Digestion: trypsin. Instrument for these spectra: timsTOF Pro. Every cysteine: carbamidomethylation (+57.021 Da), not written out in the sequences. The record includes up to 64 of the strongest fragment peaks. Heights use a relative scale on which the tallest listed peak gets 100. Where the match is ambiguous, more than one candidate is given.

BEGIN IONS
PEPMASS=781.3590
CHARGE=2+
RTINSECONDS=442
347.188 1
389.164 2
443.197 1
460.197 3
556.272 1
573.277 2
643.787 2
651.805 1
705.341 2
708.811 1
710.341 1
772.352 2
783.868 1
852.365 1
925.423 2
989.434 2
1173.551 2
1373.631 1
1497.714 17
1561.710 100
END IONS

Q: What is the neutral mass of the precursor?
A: The m/z less the proton mass (1.00728), all multiplied by 2, is 1560.703 Da.

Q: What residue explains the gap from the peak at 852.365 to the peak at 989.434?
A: The gap equals 137.069 and corresponds to histidine (H), which has a residue mass of 137.059.

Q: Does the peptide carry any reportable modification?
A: Affirmative: oxidation on M8.

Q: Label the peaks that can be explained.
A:
347.188  y3 +AEK
705.341  y6 +TQE
852.365  y7 +M[+15.9949]
989.434  y8 +H
1173.551  y10 +AI
651.805  y11++ +E
1373.631  y12 +A
389.164  b4
460.197  b5 +A
573.277  b6 +I
710.341  b7 +H
643.787  b12++
772.352  parent-H2O++
1561.710  parent

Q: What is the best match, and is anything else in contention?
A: STAEAIHM[+15.9949]TQEAEK (99%)

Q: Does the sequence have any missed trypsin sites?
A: The peptide contains none.

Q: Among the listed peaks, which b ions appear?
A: b4, b5, b6, b7 and b12.